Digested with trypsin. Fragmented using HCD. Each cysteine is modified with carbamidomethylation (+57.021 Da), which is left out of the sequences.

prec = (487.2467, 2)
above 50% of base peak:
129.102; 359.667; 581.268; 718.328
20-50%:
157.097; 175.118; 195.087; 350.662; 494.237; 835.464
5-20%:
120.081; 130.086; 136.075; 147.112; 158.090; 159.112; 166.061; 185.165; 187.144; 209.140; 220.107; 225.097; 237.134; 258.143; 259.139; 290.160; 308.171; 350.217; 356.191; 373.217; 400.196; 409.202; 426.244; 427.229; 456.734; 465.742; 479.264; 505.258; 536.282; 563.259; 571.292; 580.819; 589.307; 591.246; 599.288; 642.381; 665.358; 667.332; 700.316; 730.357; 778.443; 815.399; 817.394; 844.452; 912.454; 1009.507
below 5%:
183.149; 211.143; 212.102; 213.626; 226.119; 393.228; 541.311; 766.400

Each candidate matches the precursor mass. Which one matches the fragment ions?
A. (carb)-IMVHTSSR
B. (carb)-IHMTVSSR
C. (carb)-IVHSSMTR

C

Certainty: 0.99
Peak labels: 175.118 [y(1)+]; 494.237 [y(4)+]; 581.268 [y(5)+]; 718.328 [y(6)+]; 359.667 [y(6)++]; 817.394 [y(7)+]; 409.202 [y(7)++]; 157.097 [b(1)+]; 393.228 [b(3)+]; 158.090 [y(1)-NH3+]; 259.139 [y(2)-NH3+]; 563.259 [y(5)-H2O+]; 700.316 [y(6)-H2O+]; 350.662 [y(6)-H2O++]; 129.102 [a(1)+]; 209.140 [internal VH-CO]; 225.097 [internal HS]; 237.134 [internal VH]